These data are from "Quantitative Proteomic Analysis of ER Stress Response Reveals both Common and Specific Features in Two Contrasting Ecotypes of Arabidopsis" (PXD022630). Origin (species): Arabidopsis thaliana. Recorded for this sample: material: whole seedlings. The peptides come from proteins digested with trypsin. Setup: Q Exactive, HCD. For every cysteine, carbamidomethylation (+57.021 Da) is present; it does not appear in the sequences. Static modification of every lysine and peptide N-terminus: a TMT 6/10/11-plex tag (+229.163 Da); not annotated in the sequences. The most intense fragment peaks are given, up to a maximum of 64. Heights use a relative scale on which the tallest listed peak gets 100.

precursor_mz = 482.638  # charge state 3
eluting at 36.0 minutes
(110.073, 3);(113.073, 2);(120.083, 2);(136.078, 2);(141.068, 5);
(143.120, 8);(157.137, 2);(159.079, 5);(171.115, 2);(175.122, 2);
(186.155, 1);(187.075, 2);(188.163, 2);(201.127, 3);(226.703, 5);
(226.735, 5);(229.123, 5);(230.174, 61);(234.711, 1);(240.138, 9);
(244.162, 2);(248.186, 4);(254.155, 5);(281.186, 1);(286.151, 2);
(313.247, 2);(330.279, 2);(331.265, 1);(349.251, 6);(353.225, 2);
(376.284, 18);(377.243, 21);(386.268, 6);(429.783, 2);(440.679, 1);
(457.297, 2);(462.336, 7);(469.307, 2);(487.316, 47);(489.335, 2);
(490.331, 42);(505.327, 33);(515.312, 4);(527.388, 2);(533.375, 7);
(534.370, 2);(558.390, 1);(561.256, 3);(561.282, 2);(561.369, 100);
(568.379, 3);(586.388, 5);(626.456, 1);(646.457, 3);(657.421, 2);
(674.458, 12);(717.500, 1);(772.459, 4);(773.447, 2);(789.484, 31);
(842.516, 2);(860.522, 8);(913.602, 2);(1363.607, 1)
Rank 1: FLAIDAVE(-18.01)K
Estimated confidence: 90%
Modifications: dehydration on E8
Share of listed intensity explained: 77%
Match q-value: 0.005
Observed mass: 1444.892 Da
Stretches of unproven order: none
Fragment matches:
376.284,y1
487.316,y2
244.162,y2^2
586.388,y3
657.421,y4
772.459,y5
377.243,b1
490.331,b2
561.369,b3
674.458,b4
789.484,b5
860.522,b6
469.307,y2-18
568.379,y3-18
842.516,b6-18
349.251,a1
462.336,a2
533.375,a3
646.457,a4
143.120,internal AV-28
159.079,internal DA-28
171.115,internal AV
187.075,internal DA
201.127,internal ID-28
229.123,internal ID
120.083,imm(F)
230.174,intact tag
534.370,a3 13C